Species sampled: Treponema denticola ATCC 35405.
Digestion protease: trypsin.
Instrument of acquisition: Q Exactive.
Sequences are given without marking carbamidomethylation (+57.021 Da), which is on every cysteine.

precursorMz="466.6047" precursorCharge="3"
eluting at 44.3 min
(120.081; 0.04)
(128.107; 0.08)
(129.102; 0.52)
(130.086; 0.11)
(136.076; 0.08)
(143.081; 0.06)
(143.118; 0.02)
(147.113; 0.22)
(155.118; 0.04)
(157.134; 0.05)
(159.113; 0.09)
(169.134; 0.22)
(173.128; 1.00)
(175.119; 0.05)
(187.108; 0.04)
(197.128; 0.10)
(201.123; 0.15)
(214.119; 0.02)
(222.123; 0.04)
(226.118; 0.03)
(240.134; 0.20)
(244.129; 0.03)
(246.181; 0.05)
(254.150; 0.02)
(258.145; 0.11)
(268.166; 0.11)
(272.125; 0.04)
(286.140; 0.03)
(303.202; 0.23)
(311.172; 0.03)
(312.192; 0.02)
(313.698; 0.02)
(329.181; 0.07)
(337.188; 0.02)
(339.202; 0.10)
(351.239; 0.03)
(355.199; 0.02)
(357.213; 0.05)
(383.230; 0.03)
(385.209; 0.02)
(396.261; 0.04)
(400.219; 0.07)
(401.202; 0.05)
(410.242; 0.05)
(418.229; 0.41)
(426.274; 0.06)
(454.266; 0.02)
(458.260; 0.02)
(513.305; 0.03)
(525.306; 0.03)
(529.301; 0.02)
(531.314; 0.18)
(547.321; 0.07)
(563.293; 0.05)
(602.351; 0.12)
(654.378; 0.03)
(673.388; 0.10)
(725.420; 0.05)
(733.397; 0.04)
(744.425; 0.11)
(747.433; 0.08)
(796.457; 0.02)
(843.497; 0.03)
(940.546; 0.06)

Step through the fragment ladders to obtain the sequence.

Precursor m/z 466.6047 at 3+ works out to 1396.792 Da neutral mass.

y series, C-terminal residue first, counted from water plus a proton (19.018):
y1 147.113: +128.095 = K
y2 246.181: +99.068 = V
y3 303.202: +57.021 = G
y4 418.229: +115.027 = perhaps D
y5 531.314: +113.085 = L/I
y6 602.351: +71.037 = A
y7 673.388: +71.037 = A
y8 744.425: +71.037 = A
y9 843.497: +99.072 = V
y10 940.546: +97.049 = P
From the last y ion to the intact peptide (MH+): 457.25 = residues left unassigned

b fragments, read from the N-terminus, starting with one proton (1.007):
b2 201.123: +200.116 = possibly L/I + S, or T + V
b4 458.260: +257.137 = possibly E + K, or R + T
b6 654.378: +196.118 = possibly P + V
b7 725.420: +71.042 = A
b8 796.457: +71.037 = A

What the steps support is {200.116}{257.137}PVAAAL{115.027}GVK; they leave the rest open. Leu and Ile weigh the same, so both are written L.

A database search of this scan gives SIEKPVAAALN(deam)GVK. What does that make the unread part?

SI weighs 200.116, for the gap of 200.116.
EK weighs 257.138, for the gap of 257.137.
N(deam) weighs 115.027, for the gap of 115.027.
Calculated mass 1396.793 Da; observed 1396.792 Da.

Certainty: 99%
Fragment matches: y1-H2O (129.10), y1-NH3 (130.09), int AA (143.08), y1 (147.11), int PV-CO (169.13), a2 (173.13), int PV (197.13), b2 (201.12), int AAA (214.12), int EK-H2O (240.13), y2 (246.18), int EK (258.15), int PVA (268.17), int N(deam)GV (272.13), int LN(deam)G (286.14), y3 (303.20), int EKP-H2O (337.19), int PVAA (339.20), int EKP (355.20), int LN(deam)GV (385.21), int KPVA (396.26), y4-H2O (400.22), y4-NH3 (401.20), int PVAAA (410.24), y4 (418.23), int EKPV (454.27), b4 (458.26), y5 (531.31), y6 (602.35), b6 (654.38), y7 (673.39), b7 (725.42), y8 (744.43), b8 (796.46), y9 (843.50), y10 (940.55)